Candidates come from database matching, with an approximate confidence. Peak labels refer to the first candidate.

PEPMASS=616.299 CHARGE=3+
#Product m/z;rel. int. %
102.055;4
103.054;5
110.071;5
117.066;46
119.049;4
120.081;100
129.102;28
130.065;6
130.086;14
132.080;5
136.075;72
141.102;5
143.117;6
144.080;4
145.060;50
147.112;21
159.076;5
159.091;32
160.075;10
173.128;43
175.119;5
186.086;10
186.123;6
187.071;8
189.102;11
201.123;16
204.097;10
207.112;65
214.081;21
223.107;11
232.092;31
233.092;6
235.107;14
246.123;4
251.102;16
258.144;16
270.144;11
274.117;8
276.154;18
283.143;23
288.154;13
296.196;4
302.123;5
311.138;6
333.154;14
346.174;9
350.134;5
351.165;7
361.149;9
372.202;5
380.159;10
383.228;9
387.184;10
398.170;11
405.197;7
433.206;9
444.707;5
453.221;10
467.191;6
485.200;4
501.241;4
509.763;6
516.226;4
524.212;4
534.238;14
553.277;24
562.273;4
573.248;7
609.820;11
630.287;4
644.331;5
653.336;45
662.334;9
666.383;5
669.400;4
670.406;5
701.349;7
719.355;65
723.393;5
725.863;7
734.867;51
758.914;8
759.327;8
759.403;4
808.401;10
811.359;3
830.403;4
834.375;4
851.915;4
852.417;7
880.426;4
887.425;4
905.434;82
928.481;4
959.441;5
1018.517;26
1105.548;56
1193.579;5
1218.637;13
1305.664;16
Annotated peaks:
102.055  imm. E
117.066  a2+
120.081  imm. F
129.102  y1-H2O+
130.086  y1-NH3+
136.075  imm. Y
145.060  b2+
147.112  y1+
159.091  imm. W
173.128  internal SL-CO
186.123  internal GK
201.123  internal SL
204.097  a3+
207.112  internal SF-CO
214.081  b3-H2O+
223.107  internal YS-CO
232.092  b3+
233.092  internal YS-H2O
235.107  internal SF
251.102  internal YS
258.144  y2-H2O+
270.144  internal SLS-H2O
276.154  y2+
283.143  internal FY-CO
288.154  internal SLS
311.138  internal FY
361.149  b4-H2O+
372.202  internal WGK
380.159  internal SFY-H2O
387.184  y3-H2O+
398.170  internal SFY
405.197  y3+
444.707  y7-NH3++
453.221  y7++
485.200  internal SFYS
501.241  internal WGKE
509.763  y8++
516.226  y4-H2O+
524.212  b5-H2O+
534.238  y4+
553.277  y9++
609.820  y10++
653.336  y11++
662.334  y5+
701.349  y6-H2O+
719.355  y6+
725.863  y12-H2O++
734.867  y12++
808.401  y13++
811.359  b8-H2O+
851.915  y14++
852.417  y14++ isotope
880.426  y15++
887.425  y7-H2O+
905.434  y7+
1018.517  y8+
1105.548  y9+
1218.637  y10+
1305.664  y11+
Peptide call: SGSFYSLSLWGKEEEK (confidence 99%)
Modifications: none | Monoisotopic mass: 1845.8785 Da | Matched intensity: 83% | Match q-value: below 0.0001

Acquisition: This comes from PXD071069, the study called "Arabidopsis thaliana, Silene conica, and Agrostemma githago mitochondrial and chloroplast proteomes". The study asks how loss of mitochondrial tRNA and ribosomal protein genes has reshaped the mitochondrial translation machinery, by comparing proteomes of purified mitochondria, purified chloroplasts and total leaf tissue across flowering plants with different mitochondrial gene content. Two biological replicates were taken per species and sample type. This subset holds the Arabidopsis thaliana purified chloroplast replicates. Sample details: organism: Arabidopsis thaliana; strain: Col-0; material: purified chloroplasts from rosette leaves; time: about 9 weeks after sowing; medium: potting mix, short day (10 h light); extract: PreOmics iST lysis, S-trap tryptic digest. The digesting enzyme was trypsin. Instrument and fragmentation method: Q Exactive HF, HCD.